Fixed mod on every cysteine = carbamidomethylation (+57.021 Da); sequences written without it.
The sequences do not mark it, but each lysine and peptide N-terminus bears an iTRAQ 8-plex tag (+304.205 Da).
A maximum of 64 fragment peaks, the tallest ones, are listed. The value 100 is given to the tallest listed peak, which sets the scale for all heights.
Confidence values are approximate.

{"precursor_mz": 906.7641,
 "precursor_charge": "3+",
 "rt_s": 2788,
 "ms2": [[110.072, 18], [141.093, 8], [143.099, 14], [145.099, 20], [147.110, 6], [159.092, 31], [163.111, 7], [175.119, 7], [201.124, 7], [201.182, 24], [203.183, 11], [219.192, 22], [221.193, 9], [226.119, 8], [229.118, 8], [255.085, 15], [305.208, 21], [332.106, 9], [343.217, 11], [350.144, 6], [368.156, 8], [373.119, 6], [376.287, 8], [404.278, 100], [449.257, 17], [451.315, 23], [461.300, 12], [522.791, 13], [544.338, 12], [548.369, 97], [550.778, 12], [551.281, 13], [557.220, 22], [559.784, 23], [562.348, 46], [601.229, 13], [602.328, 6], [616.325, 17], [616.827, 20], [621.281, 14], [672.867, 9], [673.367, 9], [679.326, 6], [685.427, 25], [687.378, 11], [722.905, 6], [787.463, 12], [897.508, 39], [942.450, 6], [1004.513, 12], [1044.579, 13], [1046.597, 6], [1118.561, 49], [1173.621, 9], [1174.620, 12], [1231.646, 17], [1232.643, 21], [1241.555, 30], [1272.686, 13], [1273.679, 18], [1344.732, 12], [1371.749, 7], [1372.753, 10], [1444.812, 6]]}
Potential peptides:
1. VPCDLDLSSWPSDEHECVIR [90%]
Modified residues: only the fixed ones | Theoretical neutral mass: 2717.2732 Da | Intensity explained: 23% | Bonds covered: 5 of 19 | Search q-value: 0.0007 | Source protein: Putative acetylcholine receptor subunit alpha-type acr-16-like (C7M84_024377, A0A3R7QXW0) | Position in protein: 146-165 | Protein's organism: Penaeus vannamei
Fragment matches:
175.119 y1
942.450 y7
1241.555 y10
621.281 y10++
404.278 b1
1004.513 b6
376.287 a1
332.106 SDE internal
373.119 PCD internal
601.229 PCDLD internal
110.072 imm H
159.092 imm W

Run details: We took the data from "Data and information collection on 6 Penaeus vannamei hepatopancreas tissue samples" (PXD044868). Sample species: Penaeus vannamei. Sample conditions: material: hepatopancreas; treatment: white spot syndrome virus infection; time: 12 h post infection. Enzyme used for proteolysis: trypsin. MS instrument: Q Exactive HF.